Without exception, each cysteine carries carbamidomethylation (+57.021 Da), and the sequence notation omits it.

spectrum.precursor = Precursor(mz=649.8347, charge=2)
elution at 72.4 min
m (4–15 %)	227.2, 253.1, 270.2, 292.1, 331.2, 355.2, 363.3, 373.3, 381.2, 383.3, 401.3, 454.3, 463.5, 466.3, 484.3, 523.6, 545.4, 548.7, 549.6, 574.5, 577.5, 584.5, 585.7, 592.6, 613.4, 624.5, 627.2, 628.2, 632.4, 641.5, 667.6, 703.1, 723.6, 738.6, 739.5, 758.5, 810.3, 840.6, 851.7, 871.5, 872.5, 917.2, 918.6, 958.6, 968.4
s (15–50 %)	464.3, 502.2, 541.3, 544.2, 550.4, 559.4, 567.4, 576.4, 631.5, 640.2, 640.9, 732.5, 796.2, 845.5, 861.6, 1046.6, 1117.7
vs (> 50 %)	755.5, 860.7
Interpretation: KSDPLLTYQAY
Confidence: 0.99
Chemical formula: C60H91N13O19; Mass error: -0.4 ppm; Protein match: 2-oxoisovalerate dehydrogenase subunit alpha (bfmBAA, P37940); Protein positions: 272-282; Observed mass: 1297.655 Da; Termini: one end was not made by the enzyme
Fragment ions: 253.1 = y2 | 381.2 = y3 | 544.2 = y4 | 758.5 = y6 | 871.5 = y7 | 968.4 = y8 | 331.2 = b3 | 541.3 = b5 | 755.5 = b7 | 918.6 = b8 | 1046.6 = b9 | 1117.7 = b10 | 559.4 = b10^2 | 363.3 = y3-18 | 640.9 = p-18^2 | 545.4 = y4 M+1

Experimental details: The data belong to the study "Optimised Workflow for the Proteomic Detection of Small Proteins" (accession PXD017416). Sampled organism(s): Bacillus subtilis subsp. subtilis str. 168. Sample details: strain: 168 trp+; material: cells; extract: trypsin digest; method: LTQ Orbitrap Elite, CID. Digestion of the proteins employed trypsin. Fragment ions were generated by CID. The fragment scans are low resolution (about ±0.5 m/z).